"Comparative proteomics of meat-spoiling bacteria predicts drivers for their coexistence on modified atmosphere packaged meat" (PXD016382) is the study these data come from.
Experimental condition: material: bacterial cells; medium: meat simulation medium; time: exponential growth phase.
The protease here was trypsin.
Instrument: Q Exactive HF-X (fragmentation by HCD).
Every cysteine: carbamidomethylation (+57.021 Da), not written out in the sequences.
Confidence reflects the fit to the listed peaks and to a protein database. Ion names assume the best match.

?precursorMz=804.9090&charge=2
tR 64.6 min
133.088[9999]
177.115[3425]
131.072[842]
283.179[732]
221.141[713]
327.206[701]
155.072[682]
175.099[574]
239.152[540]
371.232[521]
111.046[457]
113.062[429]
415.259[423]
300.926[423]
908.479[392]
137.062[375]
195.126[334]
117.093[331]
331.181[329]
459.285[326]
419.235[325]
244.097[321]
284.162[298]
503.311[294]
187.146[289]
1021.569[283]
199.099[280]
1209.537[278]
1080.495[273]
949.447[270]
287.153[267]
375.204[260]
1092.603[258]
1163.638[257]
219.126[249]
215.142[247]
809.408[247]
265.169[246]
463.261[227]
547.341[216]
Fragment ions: 809.408 (y6), 908.479 (y7), 1021.569 (y8), 1092.603 (y9), 1163.638 (y10), 244.097 (b2)
Peptide candidates:
* ENMAAALVM(+15.99)LTSWR: probable
Modified residues: oxidation on M9
Monoisotopic mass: 1607.7800 Da
Precursor error: +14.6 ppm
Intensity explained: 6%
Source protein: Class I SAM-dependent RNA methyltransferase (RAK27_17705, A0AAW9JYW0)
Protein positions: 176-189
Taxon: Carnobacterium maltaromaticum